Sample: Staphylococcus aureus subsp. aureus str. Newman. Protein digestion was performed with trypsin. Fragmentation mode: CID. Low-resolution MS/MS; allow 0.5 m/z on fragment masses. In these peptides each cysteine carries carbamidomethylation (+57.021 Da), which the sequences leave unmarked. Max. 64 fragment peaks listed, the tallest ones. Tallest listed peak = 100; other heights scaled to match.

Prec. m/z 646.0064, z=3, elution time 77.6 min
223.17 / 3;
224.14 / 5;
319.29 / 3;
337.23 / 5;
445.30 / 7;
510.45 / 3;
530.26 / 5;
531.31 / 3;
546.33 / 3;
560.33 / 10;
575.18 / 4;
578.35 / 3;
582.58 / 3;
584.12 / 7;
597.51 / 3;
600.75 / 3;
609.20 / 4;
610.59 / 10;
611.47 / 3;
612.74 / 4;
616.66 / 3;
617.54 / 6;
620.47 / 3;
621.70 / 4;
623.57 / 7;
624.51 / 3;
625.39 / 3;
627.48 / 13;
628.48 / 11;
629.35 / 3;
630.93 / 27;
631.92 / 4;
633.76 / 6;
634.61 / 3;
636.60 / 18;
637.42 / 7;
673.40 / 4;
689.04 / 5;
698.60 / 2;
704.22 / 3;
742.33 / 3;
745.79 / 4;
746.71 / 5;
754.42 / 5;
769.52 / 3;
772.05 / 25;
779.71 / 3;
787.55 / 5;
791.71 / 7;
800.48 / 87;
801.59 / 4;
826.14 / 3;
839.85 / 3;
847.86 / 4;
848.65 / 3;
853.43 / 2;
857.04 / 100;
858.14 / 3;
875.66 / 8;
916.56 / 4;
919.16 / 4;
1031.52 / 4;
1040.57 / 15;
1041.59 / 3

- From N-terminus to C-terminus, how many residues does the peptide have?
  16 residues in total.

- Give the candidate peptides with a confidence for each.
  SK(+8.01)IGPYDK(+8.01)DENIDFLR(+10.01)
How sure: 0.99

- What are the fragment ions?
  b2 = 224.14, b3 = 337.23, y3 = 445.30, y4 = 560.33, y5 = 673.40, y12(2+) = 772.05, y6 = 787.55, y13(2+) = 800.48, y14(2+) = 857.04, y8 = 1031.52

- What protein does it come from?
  Serine-protein kinase RsbW (rsbW, A6QIR1), residues 97 to 112.

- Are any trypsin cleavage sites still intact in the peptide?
  None were missed.

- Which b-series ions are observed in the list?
  b2 and b3.